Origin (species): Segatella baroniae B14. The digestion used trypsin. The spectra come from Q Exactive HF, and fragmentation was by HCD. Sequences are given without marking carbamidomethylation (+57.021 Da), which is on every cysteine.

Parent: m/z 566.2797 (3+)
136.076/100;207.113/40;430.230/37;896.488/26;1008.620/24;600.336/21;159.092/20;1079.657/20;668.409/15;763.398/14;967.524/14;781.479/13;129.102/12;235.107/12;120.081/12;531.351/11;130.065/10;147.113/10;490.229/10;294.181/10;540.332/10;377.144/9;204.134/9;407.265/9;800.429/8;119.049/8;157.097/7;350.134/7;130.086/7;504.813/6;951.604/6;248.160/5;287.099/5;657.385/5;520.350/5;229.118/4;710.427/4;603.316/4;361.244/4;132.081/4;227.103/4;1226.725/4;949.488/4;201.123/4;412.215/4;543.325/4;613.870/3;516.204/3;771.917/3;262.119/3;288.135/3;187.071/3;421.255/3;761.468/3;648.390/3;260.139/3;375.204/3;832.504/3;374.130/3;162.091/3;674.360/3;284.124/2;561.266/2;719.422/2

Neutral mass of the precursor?
By the relation M = (m/z − 1.00728) × 3, M is 1695.817 Da.

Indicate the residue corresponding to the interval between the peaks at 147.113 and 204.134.
Difference 57.021, in line with glycine (G) (residue mass 57.021).

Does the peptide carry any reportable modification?
No.

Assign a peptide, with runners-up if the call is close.
IDMSSITWYGLPEGK 99%

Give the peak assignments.
129.102 = y1-H2O; 130.086 = y1-NH3; 136.076 = Y immonium; 147.113 = y1; 159.092 = W immonium; 201.123 = a2; 204.134 = y2; 229.118 = b2; 284.124 = int. PEG; 412.215 = y4-H2O; 430.230 = y4; 600.336 = y6; 763.398 = y7
Probably co-isolated: VGGGDSFAGGLIHGLLTK, 3+, precursor 566.98. Ions: 157.097 = b2; 248.160 = y2; 361.244 = y3; 531.351 = y5; 668.409 = y6; 951.604 = y9; 1008.620 = y10; 1079.657 = y11; 1226.725 = y12